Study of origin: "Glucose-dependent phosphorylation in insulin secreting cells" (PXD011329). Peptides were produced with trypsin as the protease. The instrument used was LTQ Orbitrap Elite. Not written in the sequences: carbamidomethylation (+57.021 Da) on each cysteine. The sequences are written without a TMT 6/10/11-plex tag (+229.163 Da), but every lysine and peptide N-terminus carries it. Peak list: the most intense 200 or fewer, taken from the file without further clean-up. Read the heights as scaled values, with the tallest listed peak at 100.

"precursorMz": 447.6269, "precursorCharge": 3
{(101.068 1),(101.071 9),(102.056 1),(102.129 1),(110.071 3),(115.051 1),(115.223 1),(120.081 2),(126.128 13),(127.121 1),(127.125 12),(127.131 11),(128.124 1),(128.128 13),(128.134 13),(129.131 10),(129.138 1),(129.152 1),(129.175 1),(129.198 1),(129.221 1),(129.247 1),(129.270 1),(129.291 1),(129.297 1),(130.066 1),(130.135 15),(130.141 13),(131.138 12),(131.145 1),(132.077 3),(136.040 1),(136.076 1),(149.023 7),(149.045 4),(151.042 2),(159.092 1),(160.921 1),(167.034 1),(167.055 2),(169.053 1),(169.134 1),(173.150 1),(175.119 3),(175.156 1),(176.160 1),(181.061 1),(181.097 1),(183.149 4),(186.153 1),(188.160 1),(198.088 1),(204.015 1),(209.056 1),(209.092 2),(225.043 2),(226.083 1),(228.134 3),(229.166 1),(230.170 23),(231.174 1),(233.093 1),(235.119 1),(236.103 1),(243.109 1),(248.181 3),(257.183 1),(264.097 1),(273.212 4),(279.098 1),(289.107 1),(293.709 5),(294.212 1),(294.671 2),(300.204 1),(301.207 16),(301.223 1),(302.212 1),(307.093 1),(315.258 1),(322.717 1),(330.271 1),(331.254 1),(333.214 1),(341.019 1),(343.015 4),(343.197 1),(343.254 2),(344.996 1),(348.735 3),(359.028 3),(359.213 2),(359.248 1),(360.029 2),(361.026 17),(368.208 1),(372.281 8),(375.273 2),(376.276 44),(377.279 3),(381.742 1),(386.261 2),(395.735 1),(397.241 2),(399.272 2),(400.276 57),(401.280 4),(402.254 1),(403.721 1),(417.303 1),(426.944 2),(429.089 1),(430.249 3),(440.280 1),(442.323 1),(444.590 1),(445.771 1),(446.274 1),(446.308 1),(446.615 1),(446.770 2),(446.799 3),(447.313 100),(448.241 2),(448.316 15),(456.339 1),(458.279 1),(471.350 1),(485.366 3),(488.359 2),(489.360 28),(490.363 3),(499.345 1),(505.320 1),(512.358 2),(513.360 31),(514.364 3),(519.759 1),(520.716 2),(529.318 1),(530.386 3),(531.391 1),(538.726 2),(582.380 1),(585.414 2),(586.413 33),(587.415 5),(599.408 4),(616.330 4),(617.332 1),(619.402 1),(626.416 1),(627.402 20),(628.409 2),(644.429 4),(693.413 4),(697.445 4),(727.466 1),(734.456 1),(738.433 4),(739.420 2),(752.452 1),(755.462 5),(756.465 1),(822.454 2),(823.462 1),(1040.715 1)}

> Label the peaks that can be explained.
101.071,immonium Q
126.128,reporter
127.121,reporter
127.125,reporter
127.131,reporter
128.124,reporter
128.128,reporter
128.134,reporter
129.131,reporter
129.138,reporter
130.135,reporter
130.141,reporter
131.138,reporter
131.145,reporter
228.134,int(LN)
230.170,whole tag
231.174,whole tag+i
243.109,int(NQ)
273.212,a(1)
293.709,y(3)²⁺
294.212,y(3)²⁺+i
301.207,b(1)
302.212,b(1)+i
359.248,y(1)-NH3
372.281,a(2)
376.276,y(1)
377.279,y(1)+i
400.276,b(2)
401.280,b(2)+i
471.350,y(2)-H2O
485.366,a(3)
489.360,y(2)
490.363,y(2)+i
513.360,b(3)
514.364,b(3)+i
586.413,y(3)
587.415,y(3)+i
599.408,a(4)
627.402,b(4)
628.409,b(4)+i
697.445,y(4)-NH3
727.466,a(5)
738.433,b(5)-NH3
755.462,b(5)
756.465,b(5)+i

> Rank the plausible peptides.
#1 AVLNQPLK - 99%

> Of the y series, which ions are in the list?
y1, y2 and y3.

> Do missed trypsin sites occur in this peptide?
None present.

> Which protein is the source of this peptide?
SEC24 homolog D, COPII coat complex component (ENSRNOG00000070921, A0A8I6AII2), residues 816 to 823; number of other genes with the same peptide: 2.